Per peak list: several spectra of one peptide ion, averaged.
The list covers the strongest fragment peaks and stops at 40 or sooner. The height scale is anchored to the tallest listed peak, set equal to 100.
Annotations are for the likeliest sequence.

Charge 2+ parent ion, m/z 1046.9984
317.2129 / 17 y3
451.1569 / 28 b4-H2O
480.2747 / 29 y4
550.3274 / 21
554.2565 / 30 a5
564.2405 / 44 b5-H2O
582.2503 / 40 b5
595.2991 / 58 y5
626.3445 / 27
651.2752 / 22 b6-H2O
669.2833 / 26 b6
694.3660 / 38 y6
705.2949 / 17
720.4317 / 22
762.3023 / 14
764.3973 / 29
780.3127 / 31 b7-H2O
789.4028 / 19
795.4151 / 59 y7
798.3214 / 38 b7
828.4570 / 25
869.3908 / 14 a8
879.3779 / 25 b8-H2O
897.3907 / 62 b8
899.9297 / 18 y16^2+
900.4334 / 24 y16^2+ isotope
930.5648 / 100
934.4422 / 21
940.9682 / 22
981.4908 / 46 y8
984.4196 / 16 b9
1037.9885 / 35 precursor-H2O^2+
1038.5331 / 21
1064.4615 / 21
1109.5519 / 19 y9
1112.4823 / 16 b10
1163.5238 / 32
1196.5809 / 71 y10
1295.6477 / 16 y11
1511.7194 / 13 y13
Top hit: MYSSLSEVSQWTVDYLGK
Confidence in the match: almost certain, 99%
Theoretical neutral mass: 2091.9823 Da | Bonds covered: 12 of 17 | Stretches of unproven order: M1-Y2, S3-L5, L16-K18

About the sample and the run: The sample material stems from Zea mays. Fragmentation mode: CID.